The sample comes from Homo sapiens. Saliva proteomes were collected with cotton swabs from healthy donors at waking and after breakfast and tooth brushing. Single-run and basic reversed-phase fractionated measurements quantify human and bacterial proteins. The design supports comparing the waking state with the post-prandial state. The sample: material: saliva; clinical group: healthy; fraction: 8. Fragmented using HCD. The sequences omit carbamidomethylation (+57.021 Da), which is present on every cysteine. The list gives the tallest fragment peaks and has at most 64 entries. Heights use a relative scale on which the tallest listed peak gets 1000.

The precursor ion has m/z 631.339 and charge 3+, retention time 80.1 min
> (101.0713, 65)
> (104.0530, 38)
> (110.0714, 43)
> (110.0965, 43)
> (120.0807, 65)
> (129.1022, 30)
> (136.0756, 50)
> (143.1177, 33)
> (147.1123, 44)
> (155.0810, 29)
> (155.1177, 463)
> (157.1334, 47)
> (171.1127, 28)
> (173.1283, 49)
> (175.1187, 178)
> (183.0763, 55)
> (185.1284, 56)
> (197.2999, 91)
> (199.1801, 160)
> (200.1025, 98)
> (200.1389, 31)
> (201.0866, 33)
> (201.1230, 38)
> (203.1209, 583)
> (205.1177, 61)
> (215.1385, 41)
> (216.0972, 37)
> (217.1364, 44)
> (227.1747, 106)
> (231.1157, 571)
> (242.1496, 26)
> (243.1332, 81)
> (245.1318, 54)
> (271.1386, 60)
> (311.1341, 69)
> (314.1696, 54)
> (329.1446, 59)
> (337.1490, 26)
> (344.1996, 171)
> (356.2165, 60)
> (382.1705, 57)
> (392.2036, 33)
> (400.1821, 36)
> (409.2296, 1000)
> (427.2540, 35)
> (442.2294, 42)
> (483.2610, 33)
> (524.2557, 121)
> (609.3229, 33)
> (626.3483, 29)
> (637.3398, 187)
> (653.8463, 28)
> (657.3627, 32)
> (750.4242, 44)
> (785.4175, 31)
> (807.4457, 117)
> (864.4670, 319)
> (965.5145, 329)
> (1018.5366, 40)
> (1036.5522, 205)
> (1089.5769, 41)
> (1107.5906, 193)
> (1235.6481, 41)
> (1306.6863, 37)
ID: VMLLEAQAATGGIIDPHR
Probability: 99%
Matched intensity: 83%
Bonds covered: 14 of 17
Protein: Desmoplakin (DSP, P15924)
Position in protein: 2046-2063
Organism: Homo sapiens
What each peak is: 101.0713 (immonium Q), 104.0530 (immonium M), 110.0714 (immonium H), 143.1177 (GI-CO internal), 171.1127 (GI internal), 175.1187 (y1+), 183.0763 (EA-H2O internal), 199.1801 (LL-CO internal), 200.1025 (AQ internal), 201.0866 (EA internal), 203.1209 (a2+), 205.1177 (y3++), 215.1385 (LE-CO internal), 216.0972 (TGG internal), 217.1364 (ML-CO internal), 227.1747 (LL internal), 231.1157 (b2+), 243.1332 (LE internal), 245.1318 (ML internal), 271.1386 (AQA internal), 311.1341 (EAQ-H2O internal), 314.1696 (LEA internal), 329.1446 (EAQ internal), 344.1996 (b3+), 356.2165 (LLE internal), 392.2036 (y3-NH3+), 400.1821 (EAQA internal), 409.2296 (y3+), 427.2540 (LLEA internal), 442.2294 (LEAQ internal), 483.2610 (y9++), 524.2557 (y4+), 609.3229 (y12-H2O++), 637.3398 (y5+), 653.8463 (y13++), 657.3627 (b6+), 750.4242 (y6+), 785.4175 (b7+), 807.4457 (y7+), 864.4670 (y8+), 965.5145 (y9+), 1018.5366 (y10-H2O+), 1036.5522 (y10+), 1089.5769 (y11-H2O+), 1107.5906 (y11+), 1235.6481 (y12+), 1306.6863 (y13+)